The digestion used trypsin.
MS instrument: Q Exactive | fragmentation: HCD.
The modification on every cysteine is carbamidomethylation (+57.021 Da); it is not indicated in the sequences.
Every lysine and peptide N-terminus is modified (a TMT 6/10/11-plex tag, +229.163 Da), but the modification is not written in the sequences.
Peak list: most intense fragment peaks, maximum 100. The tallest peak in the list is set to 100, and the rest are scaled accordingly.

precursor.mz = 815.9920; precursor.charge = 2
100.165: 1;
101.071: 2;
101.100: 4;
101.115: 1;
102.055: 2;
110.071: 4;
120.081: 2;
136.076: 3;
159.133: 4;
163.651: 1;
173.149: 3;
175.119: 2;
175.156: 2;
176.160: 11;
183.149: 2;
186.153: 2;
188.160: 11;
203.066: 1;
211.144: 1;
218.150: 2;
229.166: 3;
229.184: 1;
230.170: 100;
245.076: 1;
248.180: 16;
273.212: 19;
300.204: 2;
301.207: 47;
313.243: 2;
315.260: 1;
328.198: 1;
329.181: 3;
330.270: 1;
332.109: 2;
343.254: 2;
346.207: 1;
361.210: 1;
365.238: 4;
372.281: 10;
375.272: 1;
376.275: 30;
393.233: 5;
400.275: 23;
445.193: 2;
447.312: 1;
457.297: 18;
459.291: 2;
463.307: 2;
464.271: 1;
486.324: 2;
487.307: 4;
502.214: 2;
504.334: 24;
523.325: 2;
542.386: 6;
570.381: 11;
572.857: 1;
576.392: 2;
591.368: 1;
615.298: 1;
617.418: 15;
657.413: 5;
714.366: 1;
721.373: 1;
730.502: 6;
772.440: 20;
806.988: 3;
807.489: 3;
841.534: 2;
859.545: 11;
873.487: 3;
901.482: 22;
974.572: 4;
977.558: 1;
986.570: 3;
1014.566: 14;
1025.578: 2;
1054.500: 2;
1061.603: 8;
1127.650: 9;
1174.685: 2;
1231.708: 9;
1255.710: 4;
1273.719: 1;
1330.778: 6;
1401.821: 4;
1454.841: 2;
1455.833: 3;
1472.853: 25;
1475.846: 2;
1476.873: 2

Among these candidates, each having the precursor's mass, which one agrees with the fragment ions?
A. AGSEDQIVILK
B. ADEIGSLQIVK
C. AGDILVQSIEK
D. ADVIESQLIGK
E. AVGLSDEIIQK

E
Matches (b and y ions) = 4 for A, 5 for B, 5 for C, 4 for D and 20 for E.

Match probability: 0.99
Annotation: [(101.071, "imm(Q)"), (102.055, "imm(E)"), (203.066, "int SD"), (230.170, "tag ion"), (245.076, "int DE"), (273.212, "a1"), (301.207, "b1"), (332.109, "int SDE"), (372.281, "a2"), (376.275, "y1"), (400.275, "b2"), (445.193, "int LSDE"), (457.297, "b3"), (486.324, "y2-18"), (487.307, "y2-17"), (504.334, "y2"), (542.386, "a4"), (570.381, "b4"), (617.418, "y3"), (657.413, "b5"), (730.502, "y4"), (772.440, "b6"), (806.988, "precursor-18^2+"), (807.489, "precursor-18^2+ M+1"), (841.534, "y5-18"), (859.545, "y5"), (873.487, "a7"), (901.482, "b7"), (974.572, "y6"), (986.570, "a8"), (1014.566, "b8"), (1061.603, "y7"), (1127.650, "b9"), (1174.685, "y8"), (1231.708, "y9"), (1255.710, "b10"), (1330.778, "y10")]